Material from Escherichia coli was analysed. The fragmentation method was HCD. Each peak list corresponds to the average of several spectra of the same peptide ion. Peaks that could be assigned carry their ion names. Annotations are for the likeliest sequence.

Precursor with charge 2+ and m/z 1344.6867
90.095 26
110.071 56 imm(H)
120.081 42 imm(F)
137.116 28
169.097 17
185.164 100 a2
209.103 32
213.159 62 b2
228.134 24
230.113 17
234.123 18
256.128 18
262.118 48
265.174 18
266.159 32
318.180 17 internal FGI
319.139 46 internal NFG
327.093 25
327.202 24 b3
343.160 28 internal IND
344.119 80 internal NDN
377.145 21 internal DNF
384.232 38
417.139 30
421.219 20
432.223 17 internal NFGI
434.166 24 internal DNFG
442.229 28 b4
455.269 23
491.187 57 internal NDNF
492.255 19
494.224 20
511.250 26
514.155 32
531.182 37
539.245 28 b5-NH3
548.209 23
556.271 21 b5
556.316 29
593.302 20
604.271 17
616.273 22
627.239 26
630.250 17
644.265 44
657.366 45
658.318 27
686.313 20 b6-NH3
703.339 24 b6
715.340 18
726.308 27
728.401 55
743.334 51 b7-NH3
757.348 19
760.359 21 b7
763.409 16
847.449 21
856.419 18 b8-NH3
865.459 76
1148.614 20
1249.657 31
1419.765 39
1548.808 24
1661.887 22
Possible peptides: {"VINDNFGIIEGLM(cam)T(cam)TVHATTATQK": 0.70, "VINDNFGIIEGLMT(cam)TVH(cam)ATTATQK": 0.15}
The peaks do not settle the modification site.
Protein's organism: Escherichia coli